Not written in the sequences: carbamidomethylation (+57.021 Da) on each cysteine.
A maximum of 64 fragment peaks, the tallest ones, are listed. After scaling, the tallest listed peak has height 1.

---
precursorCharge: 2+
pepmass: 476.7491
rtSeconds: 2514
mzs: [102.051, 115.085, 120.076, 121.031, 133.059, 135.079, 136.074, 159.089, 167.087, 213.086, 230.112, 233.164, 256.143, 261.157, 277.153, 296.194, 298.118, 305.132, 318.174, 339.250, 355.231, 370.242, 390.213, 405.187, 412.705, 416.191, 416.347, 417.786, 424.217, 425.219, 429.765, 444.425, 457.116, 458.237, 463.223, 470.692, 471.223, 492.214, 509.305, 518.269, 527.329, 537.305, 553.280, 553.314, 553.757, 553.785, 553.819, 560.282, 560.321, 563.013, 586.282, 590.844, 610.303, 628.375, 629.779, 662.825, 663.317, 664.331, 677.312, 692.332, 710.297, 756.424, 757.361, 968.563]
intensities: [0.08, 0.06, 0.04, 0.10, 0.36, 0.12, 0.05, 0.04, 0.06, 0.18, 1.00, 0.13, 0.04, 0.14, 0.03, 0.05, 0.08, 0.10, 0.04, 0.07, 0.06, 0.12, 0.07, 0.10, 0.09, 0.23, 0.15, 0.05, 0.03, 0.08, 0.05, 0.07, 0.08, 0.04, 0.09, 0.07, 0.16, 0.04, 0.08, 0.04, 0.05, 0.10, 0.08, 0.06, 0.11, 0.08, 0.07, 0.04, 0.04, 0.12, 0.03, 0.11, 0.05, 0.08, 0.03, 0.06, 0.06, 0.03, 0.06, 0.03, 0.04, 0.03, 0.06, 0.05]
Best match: FLYIWPN, probable
PTMs: none
Chemical formula: C50H65N9O10
Calculated mass: 951.4854 Da
Precursor error: -1.9 ppm
Explained intensity: 41%
Bonds covered: 5 of 6
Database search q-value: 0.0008
Source protein: Methylcrotonoyl-CoA carboxylase beta chain, mitochondrial (MCCC2, Q9HCC0)
Species: Homo sapiens
Cleavage: one end was not made by the enzyme
Ions assigned: 133.059 y1, 136.074 imm(Y), 159.089 imm(W), 213.086 y2-NH3, 230.112 y2, 233.164 a2, 261.157 b2, 416.191 y3, 424.217 b3, 509.305 a4, 537.305 b4, 560.282 int. YIWP, 692.332 y5

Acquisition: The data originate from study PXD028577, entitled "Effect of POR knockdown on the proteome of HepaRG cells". The specimen is from Homo sapiens. Experimental condition: strain: HepaRG; material: differentiated HepaRG cells. Enzymatic digestion was performed using trypsin. Spectra from 6550 iFunnel Q-TOF LC/MS.